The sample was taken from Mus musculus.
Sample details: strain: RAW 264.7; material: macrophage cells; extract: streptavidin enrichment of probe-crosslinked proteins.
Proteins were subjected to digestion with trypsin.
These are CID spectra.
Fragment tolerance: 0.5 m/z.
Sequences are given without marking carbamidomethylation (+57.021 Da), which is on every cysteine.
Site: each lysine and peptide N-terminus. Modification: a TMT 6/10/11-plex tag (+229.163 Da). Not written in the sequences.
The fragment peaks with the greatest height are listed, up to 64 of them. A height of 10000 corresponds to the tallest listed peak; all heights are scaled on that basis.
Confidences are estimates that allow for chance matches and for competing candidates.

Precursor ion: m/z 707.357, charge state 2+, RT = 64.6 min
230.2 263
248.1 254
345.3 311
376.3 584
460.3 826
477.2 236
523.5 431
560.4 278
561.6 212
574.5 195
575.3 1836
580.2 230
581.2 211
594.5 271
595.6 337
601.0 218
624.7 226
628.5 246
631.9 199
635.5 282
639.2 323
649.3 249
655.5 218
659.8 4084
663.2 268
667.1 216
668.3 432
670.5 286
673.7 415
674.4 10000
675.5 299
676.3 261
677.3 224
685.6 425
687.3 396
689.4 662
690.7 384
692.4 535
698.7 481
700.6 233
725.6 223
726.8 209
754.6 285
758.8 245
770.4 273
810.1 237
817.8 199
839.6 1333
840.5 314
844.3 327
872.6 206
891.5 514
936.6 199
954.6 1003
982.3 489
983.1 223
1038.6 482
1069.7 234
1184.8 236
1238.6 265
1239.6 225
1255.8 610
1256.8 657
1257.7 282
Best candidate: DDDNMAFK
Estimated confidence: 99%
PTMs: only the fixed ones
Elemental formula: C55[13C]8H98N12[15N]2O20S
Monoisotopic mass: 1412.7012 Da
Explained intensity: 25%
Taxon: Mus musculus
Neutral mass: 1412.699 Da
Annotation:
230.2 263 [n/a]
248.1 254 [n/a]
345.3 311 [b1]
376.3 584 [y1]
460.3 826 [b2]
477.2 236 [n/a]
523.5 431 [y2]
560.4 278 [n/a]
561.6 212 [n/a]
574.5 195 [n/a]
575.3 1836 [b3]
580.2 230 [n/a]
581.2 211 [n/a]
594.5 271 [y3]
595.6 337 [n/a]
601.0 218 [n/a]
624.7 226 [n/a]
628.5 246 [n/a]
631.9 199 [n/a]
635.5 282 [n/a]
639.2 323 [n/a]
649.3 249 [n/a]
655.5 218 [n/a]
659.8 4084 [n/a]
663.2 268 [n/a]
667.1 216 [n/a]
668.3 432 [n/a]
670.5 286 [n/a]
673.7 415 [n/a]
674.4 10000 [n/a]
675.5 299 [n/a]
676.3 261 [n/a]
677.3 224 [n/a]
685.6 425 [n/a]
687.3 396 [n/a]
689.4 662 [b4]
690.7 384 [n/a]
692.4 535 [n/a]
698.7 481 [n/a]
700.6 233 [n/a]
725.6 223 [y4]
726.8 209 [n/a]
754.6 285 [n/a]
758.8 245 [n/a]
770.4 273 [n/a]
810.1 237 [n/a]
817.8 199 [n/a]
839.6 1333 [y5]
840.5 314 [y5 isotope]
844.3 327 [n/a]
872.6 206 [n/a]
891.5 514 [b6]
936.6 199 [y6-18]
954.6 1003 [y6]
982.3 489 [n/a]
983.1 223 [n/a]
1038.6 482 [b7]
1069.7 234 [y7]
1184.8 236 [n/a]
1238.6 265 [n/a]
1239.6 225 [n/a]
1255.8 610 [n/a]
1256.8 657 [n/a]
1257.7 282 [n/a]